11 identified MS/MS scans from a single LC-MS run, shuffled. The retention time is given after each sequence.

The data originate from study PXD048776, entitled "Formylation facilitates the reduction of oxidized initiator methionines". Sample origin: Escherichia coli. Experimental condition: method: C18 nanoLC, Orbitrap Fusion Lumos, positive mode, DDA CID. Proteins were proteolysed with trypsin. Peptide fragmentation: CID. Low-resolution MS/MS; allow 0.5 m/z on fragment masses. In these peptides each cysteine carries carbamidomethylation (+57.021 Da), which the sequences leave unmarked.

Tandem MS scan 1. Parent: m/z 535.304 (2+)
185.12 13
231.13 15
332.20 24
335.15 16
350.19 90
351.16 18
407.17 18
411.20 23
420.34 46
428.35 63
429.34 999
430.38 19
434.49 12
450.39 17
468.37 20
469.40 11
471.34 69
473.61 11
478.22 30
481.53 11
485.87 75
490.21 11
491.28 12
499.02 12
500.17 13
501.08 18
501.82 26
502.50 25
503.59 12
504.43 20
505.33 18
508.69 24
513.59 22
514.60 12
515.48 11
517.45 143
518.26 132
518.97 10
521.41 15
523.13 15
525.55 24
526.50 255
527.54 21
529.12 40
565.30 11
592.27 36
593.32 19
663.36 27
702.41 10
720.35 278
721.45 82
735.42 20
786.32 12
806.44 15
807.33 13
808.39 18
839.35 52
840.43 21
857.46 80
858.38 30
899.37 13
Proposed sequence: VLHGASGLSTK (0.99)
Identified fragments: 592.27 [y6+]; 663.36 [y7+]; 720.35 [y8+]; 857.46 [y9+]; 429.34 [y9++]; 485.87 [y10++]; 350.19 [b3+]; 478.22 [b5+]; 735.42 [b8+]; 839.35 [y9-H2O+]; 526.50 [prec-H2O++]; 351.16 [b3+ isotope]; 721.45 [y8+ isotope]; 858.38 [y9+ isotope]
Retention time: 22.5 min

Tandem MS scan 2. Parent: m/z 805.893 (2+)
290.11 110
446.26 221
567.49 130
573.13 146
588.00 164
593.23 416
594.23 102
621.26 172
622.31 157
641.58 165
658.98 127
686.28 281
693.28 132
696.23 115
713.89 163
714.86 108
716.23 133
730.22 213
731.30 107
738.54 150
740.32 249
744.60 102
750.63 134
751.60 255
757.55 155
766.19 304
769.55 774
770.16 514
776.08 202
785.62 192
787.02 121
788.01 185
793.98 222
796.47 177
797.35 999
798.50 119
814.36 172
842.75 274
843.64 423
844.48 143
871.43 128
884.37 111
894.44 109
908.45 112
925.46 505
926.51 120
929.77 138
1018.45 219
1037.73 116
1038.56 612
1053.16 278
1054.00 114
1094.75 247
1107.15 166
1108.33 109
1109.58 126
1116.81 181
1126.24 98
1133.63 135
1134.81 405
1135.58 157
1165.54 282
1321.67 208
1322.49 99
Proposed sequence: ALDDSALQGFFGVDR (0.99)
Identified fragments: 290.11 [y2+]; 446.26 [y4+]; 593.23 [y5+]; 740.32 [y6+]; 797.35 [y7+]; 925.46 [y8+]; 1038.56 [y9+]; 1109.58 [y10+]; 713.89 [y13++]; 770.16 [y14++]; 573.13 [b6+]; 686.28 [b7+]; 814.36 [b8+]; 871.43 [b9+]; 1018.45 [b10+]; 1165.54 [b11+]; 1321.67 [b13+]; 908.45 [y8-NH3+]; 594.23 [y5+ isotope]; 798.50 [y7+ isotope]; 926.51 [y8+ isotope]; 1322.49 [b13+ isotope]
Retention time: 92.9 min

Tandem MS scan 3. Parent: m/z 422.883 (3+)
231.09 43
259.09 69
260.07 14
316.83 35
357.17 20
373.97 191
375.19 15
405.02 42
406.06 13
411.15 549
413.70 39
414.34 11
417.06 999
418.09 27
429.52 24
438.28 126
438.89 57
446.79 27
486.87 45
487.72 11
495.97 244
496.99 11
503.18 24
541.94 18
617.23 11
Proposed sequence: EFDENFKPLK (0.99)
Identified fragments: 357.17 [y3+]; 316.83 [y5++]; 373.97 [y6++]; 438.28 [y7++]; 495.97 [y8++]; 486.87 [y8-H2O++]; 259.09 [b2-H2O+]; 503.18 [b4-H2O+]; 446.79 [b7-H2O++]; 417.06 [prec-H2O+++]
Retention time: 48.6 min

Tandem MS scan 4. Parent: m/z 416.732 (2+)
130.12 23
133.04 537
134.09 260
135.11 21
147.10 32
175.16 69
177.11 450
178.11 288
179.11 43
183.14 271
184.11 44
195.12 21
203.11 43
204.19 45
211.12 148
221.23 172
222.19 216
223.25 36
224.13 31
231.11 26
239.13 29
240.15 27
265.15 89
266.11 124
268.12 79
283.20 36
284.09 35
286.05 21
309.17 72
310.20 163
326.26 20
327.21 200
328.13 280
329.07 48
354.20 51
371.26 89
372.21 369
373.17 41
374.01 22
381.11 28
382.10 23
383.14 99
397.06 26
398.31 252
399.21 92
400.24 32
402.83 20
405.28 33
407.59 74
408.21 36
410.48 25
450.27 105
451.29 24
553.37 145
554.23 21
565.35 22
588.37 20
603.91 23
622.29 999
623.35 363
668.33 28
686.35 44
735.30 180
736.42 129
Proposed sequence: PLGDGFVK (0.98)
Identified fragments: 147.10 [y1+]; 450.27 [y4+]; 565.35 [y5+]; 622.29 [y6+]; 735.30 [y7+]; 211.12 [b2+]; 268.12 [b3+]; 383.14 [b4+]; 686.35 [b7+]; 130.12 [y1-NH3+]; 668.33 [b7-H2O+]; 183.14 [a2+]; 451.29 [y4+ isotope]; 623.35 [y6+ isotope]
Retention time: 45.4 min

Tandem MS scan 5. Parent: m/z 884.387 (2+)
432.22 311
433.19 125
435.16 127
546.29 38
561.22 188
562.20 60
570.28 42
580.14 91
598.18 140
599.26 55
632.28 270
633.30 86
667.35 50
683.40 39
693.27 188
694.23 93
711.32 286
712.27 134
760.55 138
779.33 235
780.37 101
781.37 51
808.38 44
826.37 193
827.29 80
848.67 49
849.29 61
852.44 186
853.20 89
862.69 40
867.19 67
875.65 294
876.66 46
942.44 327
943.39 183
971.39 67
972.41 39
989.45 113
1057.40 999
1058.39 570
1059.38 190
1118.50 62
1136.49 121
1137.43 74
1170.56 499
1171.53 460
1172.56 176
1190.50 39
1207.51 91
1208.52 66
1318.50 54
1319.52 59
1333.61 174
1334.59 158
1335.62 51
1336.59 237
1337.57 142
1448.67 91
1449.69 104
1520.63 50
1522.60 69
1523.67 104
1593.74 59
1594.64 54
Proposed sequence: FTADYIDYM(ox)AEWAR (0.99)
Identified fragments: 432.22 [y3+]; 561.22 [y4+]; 632.28 [y5+]; 779.33 [y6+]; 942.44 [y7+]; 1057.40 [y8+]; 1170.56 [y9+]; 1333.61 [y10+]; 667.35 [y10++]; 1448.67 [y11+]; 760.55 [y12++]; 435.16 [b4+]; 598.18 [b5+]; 711.32 [b6+]; 826.37 [b7+]; 989.45 [b8+]; 1136.49 [b9+]; 1207.51 [b10+]; 1336.59 [b11+]; 1522.60 [b12+]; 1593.74 [b13+]; 580.14 [b5-H2O+]; 693.27 [b6-H2O+]; 808.38 [b7-H2O+]; 971.39 [b8-H2O+]; 1118.50 [b9-H2O+]; 1190.50 [b10-NH3+]; 1318.50 [b11-H2O+]; 1319.52 [b11-NH3+]; 570.28 [a5+]; 683.40 [a6+]; 875.65 [prec-H2O++]; 433.19 [y3+ isotope]; 562.20 [y4+ isotope]; 599.26 [b5+ isotope]; 633.30 [y5+ isotope]; 694.23 [b6-H2O+ isotope]; 712.27 [b6+ isotope]; 780.37 [y6+ isotope]; 827.29 [b7+ isotope]; 943.39 [y7+ isotope]; 1058.39 [y8+ isotope]; 1137.43 [b9+ isotope]; 1171.53 [y9+ isotope]; 1208.52 [b10+ isotope]; 1334.59 [y10+ isotope]; 1337.57 [b11+ isotope]; 1594.64 [b13+ isotope]
Retention time: 78.1 min

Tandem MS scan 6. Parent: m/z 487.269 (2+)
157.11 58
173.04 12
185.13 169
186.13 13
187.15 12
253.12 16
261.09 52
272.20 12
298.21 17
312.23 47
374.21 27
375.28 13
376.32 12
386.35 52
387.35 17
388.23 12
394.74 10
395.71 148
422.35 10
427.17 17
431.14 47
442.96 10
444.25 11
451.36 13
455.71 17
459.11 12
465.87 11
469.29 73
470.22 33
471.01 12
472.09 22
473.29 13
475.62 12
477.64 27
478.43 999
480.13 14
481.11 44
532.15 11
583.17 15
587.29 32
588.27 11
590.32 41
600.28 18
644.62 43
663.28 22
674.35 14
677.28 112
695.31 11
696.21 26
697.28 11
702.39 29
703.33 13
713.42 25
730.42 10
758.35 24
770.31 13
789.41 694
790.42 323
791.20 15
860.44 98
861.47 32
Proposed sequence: IASDNVLGGK (0.99)
Identified fragments: 261.09 [y3+]; 374.21 [y4+]; 587.29 [y6+]; 702.39 [y7+]; 789.41 [y8+]; 395.71 [y8++]; 860.44 [y9+]; 185.13 [b2+]; 713.42 [b7+]; 157.11 [a2+]; 478.43 [prec-H2O++]; 588.27 [y6+ isotope]; 703.33 [y7+ isotope]; 790.42 [y8+ isotope]; 861.47 [y9+ isotope]
Retention time: 33.2 min

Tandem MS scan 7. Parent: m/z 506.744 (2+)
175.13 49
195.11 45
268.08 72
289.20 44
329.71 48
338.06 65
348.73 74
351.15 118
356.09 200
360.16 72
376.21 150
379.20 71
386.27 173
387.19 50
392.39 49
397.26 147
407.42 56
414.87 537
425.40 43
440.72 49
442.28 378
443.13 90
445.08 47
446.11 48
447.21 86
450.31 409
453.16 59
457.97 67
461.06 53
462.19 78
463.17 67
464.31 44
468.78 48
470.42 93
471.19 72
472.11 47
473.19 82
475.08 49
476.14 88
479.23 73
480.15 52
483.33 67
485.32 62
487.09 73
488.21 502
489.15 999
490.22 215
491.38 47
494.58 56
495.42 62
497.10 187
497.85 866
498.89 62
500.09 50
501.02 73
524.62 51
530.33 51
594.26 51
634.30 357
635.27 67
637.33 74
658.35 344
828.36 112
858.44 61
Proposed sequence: LAGHEESGGR (0.99)
Identified fragments: 175.13 [y1+]; 289.20 [y3+]; 376.21 [y4+]; 634.30 [y6+]; 386.27 [y7++]; 828.36 [y8+]; 414.87 [y8++]; 450.31 [y9++]; 379.20 [b4+]; 637.33 [b6+]; 351.15 [a4+]; 497.85 [prec-H2O++]; 635.27 [y6+ isotope]
Retention time: 15.5 min

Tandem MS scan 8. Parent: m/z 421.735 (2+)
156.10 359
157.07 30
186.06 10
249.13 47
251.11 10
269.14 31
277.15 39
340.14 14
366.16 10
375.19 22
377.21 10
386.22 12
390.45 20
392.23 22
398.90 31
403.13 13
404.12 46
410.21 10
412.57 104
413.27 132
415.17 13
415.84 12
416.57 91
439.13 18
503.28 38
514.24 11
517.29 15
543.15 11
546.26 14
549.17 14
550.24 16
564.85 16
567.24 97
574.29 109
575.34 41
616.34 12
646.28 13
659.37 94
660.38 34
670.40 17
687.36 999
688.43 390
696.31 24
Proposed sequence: RFAQAIH (0.95)
Identified fragments: 156.10 [y1+]; 269.14 [y2+]; 375.19 [b3+]; 503.28 [b4+]; 574.29 [b5+]; 687.36 [b6+]; 659.37 [a6+]; 412.57 [prec-H2O++]; 575.34 [b5+ isotope]; 688.43 [b6+ isotope]
Retention time: 23.2 min

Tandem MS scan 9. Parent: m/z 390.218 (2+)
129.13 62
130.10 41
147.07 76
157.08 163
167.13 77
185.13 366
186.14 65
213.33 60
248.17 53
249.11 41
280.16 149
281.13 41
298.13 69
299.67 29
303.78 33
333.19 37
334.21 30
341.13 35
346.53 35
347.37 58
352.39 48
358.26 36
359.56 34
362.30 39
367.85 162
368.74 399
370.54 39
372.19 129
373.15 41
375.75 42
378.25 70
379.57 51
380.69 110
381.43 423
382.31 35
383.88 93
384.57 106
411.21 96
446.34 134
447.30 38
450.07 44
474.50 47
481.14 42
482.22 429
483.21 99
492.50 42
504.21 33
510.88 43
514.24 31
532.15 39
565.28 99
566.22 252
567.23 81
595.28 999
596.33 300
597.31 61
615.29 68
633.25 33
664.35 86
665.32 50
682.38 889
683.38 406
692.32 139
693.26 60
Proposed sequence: PSIAYTK (0.99)
Identified fragments: 147.07 [y1+]; 248.17 [y2+]; 411.21 [y3+]; 482.22 [y4+]; 595.28 [y5+]; 682.38 [y6+]; 185.13 [b2+]; 298.13 [b3+]; 532.15 [b5+]; 633.25 [b6+]; 664.35 [y6-H2O+]; 167.13 [b2-H2O+]; 280.16 [b3-H2O+]; 514.24 [b5-H2O+]; 615.29 [b6-H2O+]; 157.08 [a2+]; 504.21 [a5+]; 381.43 [prec-H2O++]; 483.21 [y4+ isotope]; 596.33 [y5+ isotope]; 683.38 [y6+ isotope]
Retention time: 26.5 min

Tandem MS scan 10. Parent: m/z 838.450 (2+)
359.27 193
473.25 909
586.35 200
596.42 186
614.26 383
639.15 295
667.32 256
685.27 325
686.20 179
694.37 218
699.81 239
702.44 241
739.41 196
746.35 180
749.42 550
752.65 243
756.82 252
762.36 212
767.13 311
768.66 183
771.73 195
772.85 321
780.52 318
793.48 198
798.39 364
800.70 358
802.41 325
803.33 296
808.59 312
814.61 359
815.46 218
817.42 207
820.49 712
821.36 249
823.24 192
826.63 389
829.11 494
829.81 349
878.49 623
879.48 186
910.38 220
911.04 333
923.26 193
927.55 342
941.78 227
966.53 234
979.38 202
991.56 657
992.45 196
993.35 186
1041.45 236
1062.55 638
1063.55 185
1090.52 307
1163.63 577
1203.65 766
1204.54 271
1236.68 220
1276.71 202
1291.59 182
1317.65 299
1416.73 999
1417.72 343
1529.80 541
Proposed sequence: GAEAALTALEM(diox)INVLK (0.90)
Identified fragments: 359.27 [y3+]; 473.25 [y4+]; 586.35 [y5+]; 749.42 [y6+]; 878.49 [y7+]; 991.56 [y8+]; 1062.55 [y9+]; 1163.63 [y10+]; 1276.71 [y11+]; 639.15 [y11++]; 614.26 [b7+]; 685.27 [b8+]; 798.39 [b9+]; 927.55 [b10+]; 1090.52 [b11+]; 1203.65 [b12+]; 1317.65 [b13+]; 1416.73 [b14+]; 1529.80 [b15+]; 596.42 [b7-H2O+]; 667.32 [b8-H2O+]; 829.11 [prec-H2O++]; 686.20 [b8+ isotope]; 879.48 [y7+ isotope]; 992.45 [y8+ isotope]; 1063.55 [y9+ isotope]; 1204.54 [b12+ isotope]; 1417.72 [b14+ isotope]
Retention time: 103.3 min

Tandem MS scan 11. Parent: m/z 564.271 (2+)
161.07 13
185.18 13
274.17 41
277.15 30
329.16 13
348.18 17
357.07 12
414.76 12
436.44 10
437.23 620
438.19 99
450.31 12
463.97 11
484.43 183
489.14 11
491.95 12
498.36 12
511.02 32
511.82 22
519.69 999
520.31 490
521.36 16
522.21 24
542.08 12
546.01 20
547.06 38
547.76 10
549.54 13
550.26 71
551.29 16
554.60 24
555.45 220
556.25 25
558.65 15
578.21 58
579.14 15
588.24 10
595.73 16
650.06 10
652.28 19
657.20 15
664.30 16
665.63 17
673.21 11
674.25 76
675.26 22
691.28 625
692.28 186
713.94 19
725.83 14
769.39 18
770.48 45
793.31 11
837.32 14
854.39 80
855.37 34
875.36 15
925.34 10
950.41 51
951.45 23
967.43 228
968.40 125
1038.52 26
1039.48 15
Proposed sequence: YDANNIYLAA (0.99)
Identified fragments: 274.17 [y3+]; 437.23 [y4+]; 550.26 [y5+]; 578.21 [b5+]; 691.28 [b6+]; 854.39 [b7+]; 967.43 [b8+]; 1038.52 [b9+]; 674.25 [b6-NH3+]; 950.41 [b8-NH3+]; 555.45 [prec-H2O++]; 438.19 [y4+ isotope]; 551.29 [y5+ isotope]; 579.14 [b5+ isotope]; 675.26 [b6-NH3+ isotope]; 692.28 [b6+ isotope]; 855.37 [b7+ isotope]; 951.45 [b8-NH3+ isotope]; 968.40 [b8+ isotope]; 1039.48 [b9+ isotope]
Retention time: 66.6 min